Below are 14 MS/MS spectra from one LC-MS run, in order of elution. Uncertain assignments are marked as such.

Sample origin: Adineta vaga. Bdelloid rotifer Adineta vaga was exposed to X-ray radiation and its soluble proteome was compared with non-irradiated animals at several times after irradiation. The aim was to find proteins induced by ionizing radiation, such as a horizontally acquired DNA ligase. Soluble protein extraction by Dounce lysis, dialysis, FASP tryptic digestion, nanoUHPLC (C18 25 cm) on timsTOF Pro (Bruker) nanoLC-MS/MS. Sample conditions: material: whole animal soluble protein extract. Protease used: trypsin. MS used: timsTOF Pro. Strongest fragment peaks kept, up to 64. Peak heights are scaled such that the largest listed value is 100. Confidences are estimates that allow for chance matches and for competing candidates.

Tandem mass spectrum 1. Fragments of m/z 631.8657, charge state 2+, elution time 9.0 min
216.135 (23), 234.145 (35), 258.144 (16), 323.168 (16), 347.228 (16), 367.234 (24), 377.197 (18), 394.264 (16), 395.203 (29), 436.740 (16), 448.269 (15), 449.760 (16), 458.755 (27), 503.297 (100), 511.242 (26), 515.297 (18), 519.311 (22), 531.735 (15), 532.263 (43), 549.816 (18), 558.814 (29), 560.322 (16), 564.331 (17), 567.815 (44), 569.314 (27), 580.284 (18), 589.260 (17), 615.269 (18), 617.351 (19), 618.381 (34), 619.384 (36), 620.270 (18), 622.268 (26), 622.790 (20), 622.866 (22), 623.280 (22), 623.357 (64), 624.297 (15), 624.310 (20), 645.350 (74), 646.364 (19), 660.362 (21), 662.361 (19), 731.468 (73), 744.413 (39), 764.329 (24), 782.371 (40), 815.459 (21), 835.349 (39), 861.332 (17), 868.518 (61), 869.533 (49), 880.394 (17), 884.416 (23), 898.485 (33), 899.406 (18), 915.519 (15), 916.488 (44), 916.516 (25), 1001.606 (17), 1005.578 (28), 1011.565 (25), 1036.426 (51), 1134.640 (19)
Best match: not identified

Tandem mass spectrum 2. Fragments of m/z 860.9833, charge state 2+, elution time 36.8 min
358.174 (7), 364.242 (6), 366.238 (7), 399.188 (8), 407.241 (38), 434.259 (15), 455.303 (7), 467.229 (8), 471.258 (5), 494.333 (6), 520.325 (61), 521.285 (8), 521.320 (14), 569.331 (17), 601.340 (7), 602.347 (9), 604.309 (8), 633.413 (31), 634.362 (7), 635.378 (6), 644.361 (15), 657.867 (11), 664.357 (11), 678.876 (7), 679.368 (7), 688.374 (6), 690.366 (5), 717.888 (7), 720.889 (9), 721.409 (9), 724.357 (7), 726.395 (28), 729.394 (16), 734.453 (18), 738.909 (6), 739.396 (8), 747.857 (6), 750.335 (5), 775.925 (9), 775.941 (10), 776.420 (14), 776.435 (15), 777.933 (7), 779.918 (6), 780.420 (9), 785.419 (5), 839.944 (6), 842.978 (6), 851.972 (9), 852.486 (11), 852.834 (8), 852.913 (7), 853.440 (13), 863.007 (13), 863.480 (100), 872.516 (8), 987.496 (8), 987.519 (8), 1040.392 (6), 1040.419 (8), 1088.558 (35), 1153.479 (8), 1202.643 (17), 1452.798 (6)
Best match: AVVHLITH(ox)AELSSTVK
Match confidence: medium, 70%
Annotated peaks:
434.259: y4
521.285: y5
987.519: y9
1088.558: y10
657.867: y12++
726.395: y13++
775.925: y14++
407.241: b4
520.325: b5
633.413: b6
734.453: b7
644.361: b12++
717.888: y13-NH3++
678.876: b13-H2O++
729.394: b14-H2O++
851.972: parent-H2O++
852.486: parent-NH3++
467.229: internal-H(ox)AEL
776.420: y14++ isotope

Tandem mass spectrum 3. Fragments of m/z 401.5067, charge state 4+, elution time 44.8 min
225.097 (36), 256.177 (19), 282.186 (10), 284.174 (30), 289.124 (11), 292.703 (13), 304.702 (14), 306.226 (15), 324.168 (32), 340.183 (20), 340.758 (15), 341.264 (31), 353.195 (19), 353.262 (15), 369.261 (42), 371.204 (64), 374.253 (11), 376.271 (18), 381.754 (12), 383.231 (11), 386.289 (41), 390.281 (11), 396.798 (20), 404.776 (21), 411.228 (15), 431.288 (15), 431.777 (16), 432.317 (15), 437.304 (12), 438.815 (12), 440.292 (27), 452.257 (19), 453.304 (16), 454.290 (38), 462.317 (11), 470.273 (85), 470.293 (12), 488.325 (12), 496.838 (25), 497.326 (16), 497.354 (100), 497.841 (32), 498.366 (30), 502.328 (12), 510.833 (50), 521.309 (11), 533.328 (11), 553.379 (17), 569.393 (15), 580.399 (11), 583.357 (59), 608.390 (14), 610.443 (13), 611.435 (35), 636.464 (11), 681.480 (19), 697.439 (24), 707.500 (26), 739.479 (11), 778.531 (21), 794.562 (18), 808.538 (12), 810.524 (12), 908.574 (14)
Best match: R(me)VVKPLEALLVSHK
Match confidence: medium, 70%
Close rivals: RVVK(me)PLEALLVSHK - very low, 5%
Annotated peaks, taking the likeliest candidate:
284.174: y2
371.204: y3
470.273: y4
583.357: y5
369.261: b3
497.354: b4
707.500: b6
454.290: b8++
510.833: b9++
353.195: y3-H2O
452.257: y4-H2O
608.390: b11-NH3++
341.264: a3
225.097: internal-SH
324.168: internal-VSH
411.228: internal-PLEA

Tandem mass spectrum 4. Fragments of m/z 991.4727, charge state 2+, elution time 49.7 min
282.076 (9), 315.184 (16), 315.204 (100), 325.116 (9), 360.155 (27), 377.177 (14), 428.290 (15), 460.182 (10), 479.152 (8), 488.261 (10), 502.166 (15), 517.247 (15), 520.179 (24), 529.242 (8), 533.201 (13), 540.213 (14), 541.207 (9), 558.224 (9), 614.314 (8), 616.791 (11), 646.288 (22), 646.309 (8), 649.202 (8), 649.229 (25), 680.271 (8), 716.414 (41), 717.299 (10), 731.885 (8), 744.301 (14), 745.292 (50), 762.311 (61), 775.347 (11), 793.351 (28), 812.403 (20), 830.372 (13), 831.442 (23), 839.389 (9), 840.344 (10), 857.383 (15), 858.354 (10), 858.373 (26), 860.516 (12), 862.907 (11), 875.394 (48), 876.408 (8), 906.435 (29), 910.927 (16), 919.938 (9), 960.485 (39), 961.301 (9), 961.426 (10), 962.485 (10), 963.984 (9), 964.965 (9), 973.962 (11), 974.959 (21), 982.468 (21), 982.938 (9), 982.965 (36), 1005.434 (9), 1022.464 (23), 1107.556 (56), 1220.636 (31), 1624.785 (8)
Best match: GSNTC(cam)ELLFEDC(cam)K(me)VPAK
Match confidence: medium, 70%
Annotated peaks:
315.204: y3
716.414: y6
831.442: y7
960.485: y8
1107.556: y9
1220.636: y10
731.885: y12++
360.155: b4
520.179: b5
649.229: b6
762.311: b7
875.394: b8
1022.464: b9
910.927: y15-NH3++
744.301: b7-H2O
857.383: b8-H2O
858.373: b8-NH3
1005.434: b9-NH3
982.468: parent-H2O++
982.965: parent-NH3++
517.247: internal-DC(cam)K(me)V

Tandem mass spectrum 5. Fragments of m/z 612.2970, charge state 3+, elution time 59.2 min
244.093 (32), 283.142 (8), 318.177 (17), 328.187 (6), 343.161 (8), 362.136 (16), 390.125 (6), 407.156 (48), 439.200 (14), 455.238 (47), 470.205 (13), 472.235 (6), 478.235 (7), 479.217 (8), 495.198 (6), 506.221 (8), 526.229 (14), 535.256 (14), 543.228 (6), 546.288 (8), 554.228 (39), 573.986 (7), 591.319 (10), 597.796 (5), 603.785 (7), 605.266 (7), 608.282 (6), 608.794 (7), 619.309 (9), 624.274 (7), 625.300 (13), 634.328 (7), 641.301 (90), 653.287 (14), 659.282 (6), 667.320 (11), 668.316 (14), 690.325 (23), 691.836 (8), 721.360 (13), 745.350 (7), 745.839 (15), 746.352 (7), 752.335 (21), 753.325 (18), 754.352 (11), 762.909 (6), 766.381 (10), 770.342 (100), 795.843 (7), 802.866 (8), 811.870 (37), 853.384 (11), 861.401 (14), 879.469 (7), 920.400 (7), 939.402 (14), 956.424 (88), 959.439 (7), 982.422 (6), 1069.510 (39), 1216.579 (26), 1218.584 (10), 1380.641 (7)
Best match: LVN(deam)QYFLWEGEHNGK
Match confidence: high, 98%
Annotated peaks:
318.177: y3
455.238: y4
641.301: y6
770.342: y7
956.424: y8
1069.510: y9
535.256: y9++
1216.579: y10
608.794: y10++
690.325: y11++
754.352: y12++
811.870: y13++
861.401: y14++
328.187: b3
619.309: b5
766.381: b6
879.469: b7
1380.641: b11
624.274: y6-NH3
752.335: y7-H2O
753.325: y7-NH3
939.402: y8-NH3
470.205: y8-NH3++
745.350: y12-H2O++
745.839: y12-NH3++
802.866: y13-H2O++
591.319: a5
244.093: internal-N(deam)Q
343.161: internal-VN(deam)Q
407.156: internal-N(deam)QY
439.200: internal-QYF
554.228: internal-N(deam)QYF

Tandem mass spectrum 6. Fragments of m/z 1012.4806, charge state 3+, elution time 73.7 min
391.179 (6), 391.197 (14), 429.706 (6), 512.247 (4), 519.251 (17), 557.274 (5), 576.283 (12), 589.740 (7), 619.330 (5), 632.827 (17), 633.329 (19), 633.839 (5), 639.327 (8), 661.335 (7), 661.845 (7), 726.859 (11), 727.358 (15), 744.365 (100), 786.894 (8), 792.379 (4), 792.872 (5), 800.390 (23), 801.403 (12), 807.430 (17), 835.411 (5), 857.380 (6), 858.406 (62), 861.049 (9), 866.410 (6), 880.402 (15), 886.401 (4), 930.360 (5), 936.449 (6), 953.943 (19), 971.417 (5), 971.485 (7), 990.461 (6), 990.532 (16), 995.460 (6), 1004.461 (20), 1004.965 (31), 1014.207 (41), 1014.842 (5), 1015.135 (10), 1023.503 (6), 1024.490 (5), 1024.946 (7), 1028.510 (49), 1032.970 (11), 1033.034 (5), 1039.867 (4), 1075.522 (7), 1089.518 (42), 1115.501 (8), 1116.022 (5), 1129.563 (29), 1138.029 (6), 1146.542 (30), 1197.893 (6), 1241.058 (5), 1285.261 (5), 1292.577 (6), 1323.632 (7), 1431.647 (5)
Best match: no confident match

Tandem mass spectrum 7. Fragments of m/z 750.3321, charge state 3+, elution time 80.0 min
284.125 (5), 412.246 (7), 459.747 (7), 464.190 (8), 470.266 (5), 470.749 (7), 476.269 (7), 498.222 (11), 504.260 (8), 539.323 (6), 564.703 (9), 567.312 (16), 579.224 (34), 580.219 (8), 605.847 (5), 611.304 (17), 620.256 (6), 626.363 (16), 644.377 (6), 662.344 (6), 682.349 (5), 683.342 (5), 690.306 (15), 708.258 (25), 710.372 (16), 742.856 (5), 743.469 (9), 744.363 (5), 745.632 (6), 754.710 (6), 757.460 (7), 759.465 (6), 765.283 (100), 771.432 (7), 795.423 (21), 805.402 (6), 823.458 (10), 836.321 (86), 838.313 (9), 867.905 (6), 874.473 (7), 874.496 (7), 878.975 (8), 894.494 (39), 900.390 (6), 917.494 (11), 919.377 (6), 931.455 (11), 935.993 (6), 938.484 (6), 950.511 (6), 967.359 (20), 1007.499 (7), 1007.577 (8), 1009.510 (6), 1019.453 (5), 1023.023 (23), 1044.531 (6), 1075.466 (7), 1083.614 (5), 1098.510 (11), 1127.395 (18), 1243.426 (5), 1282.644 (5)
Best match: no peptide assigned

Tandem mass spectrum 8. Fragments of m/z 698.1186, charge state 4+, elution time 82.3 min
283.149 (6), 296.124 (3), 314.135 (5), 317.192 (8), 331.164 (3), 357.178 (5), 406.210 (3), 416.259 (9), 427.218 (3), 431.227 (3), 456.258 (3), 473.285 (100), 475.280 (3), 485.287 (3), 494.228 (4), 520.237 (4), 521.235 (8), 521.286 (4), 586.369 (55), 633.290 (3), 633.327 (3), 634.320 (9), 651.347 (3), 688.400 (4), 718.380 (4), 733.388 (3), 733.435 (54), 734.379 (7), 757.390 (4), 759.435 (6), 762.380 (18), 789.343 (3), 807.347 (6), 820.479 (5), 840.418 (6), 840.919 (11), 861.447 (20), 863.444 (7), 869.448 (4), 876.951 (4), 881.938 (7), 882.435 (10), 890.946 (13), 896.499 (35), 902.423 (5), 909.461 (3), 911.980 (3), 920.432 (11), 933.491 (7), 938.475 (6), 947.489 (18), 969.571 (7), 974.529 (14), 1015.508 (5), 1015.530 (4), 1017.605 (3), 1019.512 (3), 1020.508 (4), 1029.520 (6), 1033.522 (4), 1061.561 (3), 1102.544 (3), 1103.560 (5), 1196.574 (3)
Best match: NKYDLQVLTDKYPDTLFFLGVAAR selected as M+2
Match confidence: fairly high, 90%
Protein match: Uncharacterized protein (EDS130_LOCUS33766, A0A813PK76); Protein positions: 167-190
Annotated peaks:
317.192: y3
416.259: y4
473.285: y5
586.369: y6
733.435: y7
406.210: b3
521.235: b4
634.320: b5
762.380: b6
861.447: b7
431.227: b7++
974.529: b8
456.258: y5-NH3
651.347: b11-NH3++
1019.512: b17-NH3++
734.379: a6
296.124: internal-PDT-H2O
314.135: internal-PDT
357.178: internal-DLQ
427.218: internal-PDTL
520.237: internal-YDLQ

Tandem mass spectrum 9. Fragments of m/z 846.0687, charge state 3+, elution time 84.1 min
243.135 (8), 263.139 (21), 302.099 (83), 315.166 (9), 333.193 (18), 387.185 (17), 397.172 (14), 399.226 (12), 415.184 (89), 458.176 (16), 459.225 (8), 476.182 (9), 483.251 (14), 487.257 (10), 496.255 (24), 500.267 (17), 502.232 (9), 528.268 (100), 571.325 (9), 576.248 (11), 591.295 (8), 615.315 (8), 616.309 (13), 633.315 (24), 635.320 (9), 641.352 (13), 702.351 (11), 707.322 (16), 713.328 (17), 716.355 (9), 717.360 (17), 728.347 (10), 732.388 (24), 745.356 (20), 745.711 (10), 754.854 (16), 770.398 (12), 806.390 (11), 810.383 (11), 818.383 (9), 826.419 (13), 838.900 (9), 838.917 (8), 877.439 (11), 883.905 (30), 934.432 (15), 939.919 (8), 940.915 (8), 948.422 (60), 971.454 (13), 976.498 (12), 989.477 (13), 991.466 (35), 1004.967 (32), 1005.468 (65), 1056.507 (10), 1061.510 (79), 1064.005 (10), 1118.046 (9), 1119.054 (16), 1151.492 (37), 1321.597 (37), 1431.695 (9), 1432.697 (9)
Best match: unassigned

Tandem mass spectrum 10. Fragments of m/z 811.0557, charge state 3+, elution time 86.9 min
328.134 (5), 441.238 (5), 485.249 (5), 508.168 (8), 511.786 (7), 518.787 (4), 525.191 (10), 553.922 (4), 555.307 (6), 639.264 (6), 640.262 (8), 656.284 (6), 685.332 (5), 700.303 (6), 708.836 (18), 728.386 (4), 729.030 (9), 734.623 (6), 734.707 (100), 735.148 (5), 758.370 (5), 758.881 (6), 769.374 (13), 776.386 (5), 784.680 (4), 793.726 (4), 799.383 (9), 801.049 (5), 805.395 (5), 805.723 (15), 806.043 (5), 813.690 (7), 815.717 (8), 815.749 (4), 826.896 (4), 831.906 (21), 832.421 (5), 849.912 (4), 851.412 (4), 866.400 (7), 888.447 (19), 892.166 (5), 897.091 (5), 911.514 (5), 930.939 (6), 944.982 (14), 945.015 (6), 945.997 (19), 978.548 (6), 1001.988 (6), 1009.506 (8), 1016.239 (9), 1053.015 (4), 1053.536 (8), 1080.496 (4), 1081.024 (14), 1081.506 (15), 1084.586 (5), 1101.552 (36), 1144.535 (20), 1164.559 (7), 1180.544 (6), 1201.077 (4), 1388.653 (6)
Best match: unknown

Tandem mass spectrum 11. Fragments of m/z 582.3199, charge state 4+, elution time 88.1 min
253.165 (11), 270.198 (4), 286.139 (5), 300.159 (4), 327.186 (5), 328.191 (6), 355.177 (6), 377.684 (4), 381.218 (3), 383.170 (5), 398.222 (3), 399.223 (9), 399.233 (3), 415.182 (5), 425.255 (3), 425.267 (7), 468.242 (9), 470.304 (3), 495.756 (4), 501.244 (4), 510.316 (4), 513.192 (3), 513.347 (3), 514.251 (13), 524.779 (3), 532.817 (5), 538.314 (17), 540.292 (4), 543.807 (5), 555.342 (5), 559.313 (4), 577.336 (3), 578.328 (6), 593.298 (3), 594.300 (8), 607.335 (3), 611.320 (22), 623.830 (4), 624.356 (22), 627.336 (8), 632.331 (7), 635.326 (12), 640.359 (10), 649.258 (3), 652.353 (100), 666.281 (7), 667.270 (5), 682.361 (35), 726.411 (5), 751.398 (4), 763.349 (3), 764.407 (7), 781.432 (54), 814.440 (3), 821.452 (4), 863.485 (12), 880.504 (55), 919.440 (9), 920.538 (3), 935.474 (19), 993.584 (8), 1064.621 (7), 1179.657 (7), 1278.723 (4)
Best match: (fo)-IKPGNNPADLVDAVIVAADHLR
Match confidence: medium, 75%
Annotated peaks:
425.267: y3
540.292: y4
611.320: y5
682.361: y6
781.432: y7
993.584: y9
1064.621: y10
532.817: y10++
1179.657: y11
1278.723: y12
652.353: b6
935.474: b9
468.242: b9++
524.779: b10++
594.300: y5-NH3
764.407: y7-NH3
635.326: b6-NH3
814.440: b16-NH3++
286.139: internal-VDA
300.159: internal-ADL
328.191: internal-DLV
383.170: internal-PGNN
399.223: internal-ADLV

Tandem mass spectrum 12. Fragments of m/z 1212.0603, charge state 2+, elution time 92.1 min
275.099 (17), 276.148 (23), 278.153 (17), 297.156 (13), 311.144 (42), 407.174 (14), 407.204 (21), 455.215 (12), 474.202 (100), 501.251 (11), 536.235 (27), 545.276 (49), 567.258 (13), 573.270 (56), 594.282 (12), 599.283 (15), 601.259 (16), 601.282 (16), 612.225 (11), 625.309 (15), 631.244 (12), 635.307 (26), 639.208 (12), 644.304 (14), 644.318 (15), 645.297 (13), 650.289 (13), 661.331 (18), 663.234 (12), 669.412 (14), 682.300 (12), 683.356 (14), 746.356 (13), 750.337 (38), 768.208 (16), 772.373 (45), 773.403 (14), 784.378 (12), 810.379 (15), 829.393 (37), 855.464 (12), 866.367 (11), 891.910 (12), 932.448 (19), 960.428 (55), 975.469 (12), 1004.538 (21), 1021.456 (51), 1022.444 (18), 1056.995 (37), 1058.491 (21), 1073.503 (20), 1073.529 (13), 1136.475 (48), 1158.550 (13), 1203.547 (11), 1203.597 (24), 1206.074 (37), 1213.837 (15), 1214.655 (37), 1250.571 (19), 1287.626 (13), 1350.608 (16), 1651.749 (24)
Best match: no peptide assigned

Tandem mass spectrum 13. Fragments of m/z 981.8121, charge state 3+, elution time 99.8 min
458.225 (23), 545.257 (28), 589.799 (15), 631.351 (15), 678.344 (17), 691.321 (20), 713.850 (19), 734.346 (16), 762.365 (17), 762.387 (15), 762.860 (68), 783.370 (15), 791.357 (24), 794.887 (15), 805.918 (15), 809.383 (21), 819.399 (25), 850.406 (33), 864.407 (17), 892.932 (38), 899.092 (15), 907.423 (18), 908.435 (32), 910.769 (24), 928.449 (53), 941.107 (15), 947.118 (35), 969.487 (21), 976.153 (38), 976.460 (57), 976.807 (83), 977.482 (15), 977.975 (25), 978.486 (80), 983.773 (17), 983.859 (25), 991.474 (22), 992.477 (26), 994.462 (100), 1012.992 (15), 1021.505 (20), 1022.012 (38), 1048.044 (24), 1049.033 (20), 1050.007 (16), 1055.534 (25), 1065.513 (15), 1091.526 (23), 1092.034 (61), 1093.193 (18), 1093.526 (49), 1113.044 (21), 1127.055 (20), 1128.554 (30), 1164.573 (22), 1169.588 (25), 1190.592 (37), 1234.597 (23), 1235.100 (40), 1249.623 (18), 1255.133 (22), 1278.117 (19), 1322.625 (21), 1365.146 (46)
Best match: no peptide assigned

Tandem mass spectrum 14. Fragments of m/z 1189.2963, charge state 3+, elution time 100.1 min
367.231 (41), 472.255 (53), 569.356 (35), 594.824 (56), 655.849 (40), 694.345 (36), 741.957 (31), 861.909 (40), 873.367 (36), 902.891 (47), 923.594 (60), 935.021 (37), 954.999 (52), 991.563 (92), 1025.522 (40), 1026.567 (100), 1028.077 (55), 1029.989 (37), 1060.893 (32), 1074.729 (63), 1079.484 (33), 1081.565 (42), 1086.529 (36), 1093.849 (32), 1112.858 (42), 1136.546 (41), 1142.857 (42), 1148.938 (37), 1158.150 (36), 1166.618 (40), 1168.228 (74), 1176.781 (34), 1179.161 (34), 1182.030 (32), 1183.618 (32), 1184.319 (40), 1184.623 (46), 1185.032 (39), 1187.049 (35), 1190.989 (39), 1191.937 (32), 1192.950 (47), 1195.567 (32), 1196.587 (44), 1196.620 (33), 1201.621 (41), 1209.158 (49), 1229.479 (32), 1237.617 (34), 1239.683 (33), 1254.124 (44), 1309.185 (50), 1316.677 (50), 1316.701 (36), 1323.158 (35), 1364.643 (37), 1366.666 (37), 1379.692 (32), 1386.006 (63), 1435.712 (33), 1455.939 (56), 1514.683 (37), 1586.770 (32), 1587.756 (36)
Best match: not identified